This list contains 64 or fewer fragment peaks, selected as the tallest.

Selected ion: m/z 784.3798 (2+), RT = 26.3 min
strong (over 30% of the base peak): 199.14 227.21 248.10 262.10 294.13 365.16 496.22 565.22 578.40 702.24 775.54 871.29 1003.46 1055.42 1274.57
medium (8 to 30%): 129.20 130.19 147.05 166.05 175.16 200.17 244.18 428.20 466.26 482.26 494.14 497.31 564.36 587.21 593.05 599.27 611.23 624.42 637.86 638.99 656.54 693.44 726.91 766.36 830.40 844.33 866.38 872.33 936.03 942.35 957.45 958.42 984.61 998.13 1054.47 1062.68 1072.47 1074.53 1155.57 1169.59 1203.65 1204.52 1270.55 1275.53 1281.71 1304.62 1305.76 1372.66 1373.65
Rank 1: (+27.99)-HQAEAHAAIDTFTK
Assignment confidence: 75%
Runners-up: none close
Observed mass: 1566.745 Da
Annotation:
- y1+, 147.05
- y2+, 248.10
- y4+, 496.22
- y5+, 611.23
- y8+, 866.38
- y9+, 1003.46
- y10+, 1074.53
- y11+, 1203.65
- y12+, 1274.57
- y12++, 637.86
- b1+, 166.05
- b2+, 294.13
- b3+, 365.16
- b4+, 494.14
- b5+, 565.22
- b6+, 702.24
- b8+, 844.33
- b9+, 957.45
- b10+, 1072.47
- b11++, 587.21
- b10-H2O+, 1054.47
- b10-NH3+, 1055.42
- precursor-H2O++, 775.54
- y4+ isotope, 497.31
- y11+ isotope, 1204.52
- y12+ isotope, 1275.53

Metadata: The digestion used trypsin. Instrument: Orbitrap Fusion, HCD. MS2 resolution: low (0.5 m/z tolerance).